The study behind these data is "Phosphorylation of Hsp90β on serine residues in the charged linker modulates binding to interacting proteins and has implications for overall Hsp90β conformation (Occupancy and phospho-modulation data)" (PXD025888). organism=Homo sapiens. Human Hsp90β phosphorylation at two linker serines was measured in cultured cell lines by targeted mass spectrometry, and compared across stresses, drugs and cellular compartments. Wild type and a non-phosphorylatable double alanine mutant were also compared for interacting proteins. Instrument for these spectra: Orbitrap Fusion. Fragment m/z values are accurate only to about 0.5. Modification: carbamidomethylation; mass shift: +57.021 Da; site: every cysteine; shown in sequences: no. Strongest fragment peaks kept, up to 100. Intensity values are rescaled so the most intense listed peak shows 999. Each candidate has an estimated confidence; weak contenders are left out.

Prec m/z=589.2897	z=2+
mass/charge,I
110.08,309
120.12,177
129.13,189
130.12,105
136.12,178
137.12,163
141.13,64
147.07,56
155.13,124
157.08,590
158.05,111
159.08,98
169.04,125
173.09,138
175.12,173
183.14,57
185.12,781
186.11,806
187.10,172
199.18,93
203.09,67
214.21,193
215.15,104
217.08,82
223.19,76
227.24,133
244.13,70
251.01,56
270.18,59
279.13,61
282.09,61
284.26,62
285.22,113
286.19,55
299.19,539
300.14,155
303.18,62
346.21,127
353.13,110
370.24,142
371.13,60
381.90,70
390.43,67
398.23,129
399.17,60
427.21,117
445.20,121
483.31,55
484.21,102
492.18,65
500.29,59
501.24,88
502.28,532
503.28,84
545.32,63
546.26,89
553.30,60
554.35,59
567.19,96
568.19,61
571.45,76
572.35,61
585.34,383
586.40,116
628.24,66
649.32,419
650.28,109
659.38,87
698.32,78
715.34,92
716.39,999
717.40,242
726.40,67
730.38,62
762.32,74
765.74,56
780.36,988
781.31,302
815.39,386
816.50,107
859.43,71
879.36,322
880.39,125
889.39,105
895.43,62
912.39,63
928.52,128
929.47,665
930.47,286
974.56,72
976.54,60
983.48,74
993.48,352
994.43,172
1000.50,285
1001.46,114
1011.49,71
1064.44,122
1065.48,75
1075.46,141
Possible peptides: {"LANVMM[+15.9949]GPYR[+10.0083]": "fairly confident, 95%"}
Modifications: oxidation on M6 and a heavy SILAC label on R10
Calculated mass: 1176.5659 Da
Mass error: -0.9 ppm
Matched intensity: 39%
Backbone bonds with an ion: 7 of 9
Organism: Homo sapiens
Precursor neutral mass: 1176.565 Da
Order not shown by the fragments: P8-R10
Labelled peaks: 136.12 (imm. Y); 157.08 (a2); 185.12 (y1 or b2); 282.09 (b3-NH3); 299.19 (b3); 370.24 (a4); 398.23 (b4); 427.21 (y3-H2O); 445.20 (y3); 484.21 (y4-H2O); 502.28 (y4); 503.28 (y4 isotope); 649.32 (y5); 650.28 (y5 isotope); 659.38 (b6-NH3); 715.34 (b7-H2O); 762.32 (y6-H2O); 780.36 (y6); 781.31 (y6 isotope); 879.36 (y7); 880.39 (y7 isotope); 993.48 (y8); 994.43 (y8 isotope); 1064.44 (y9); 1065.48 (y9 isotope)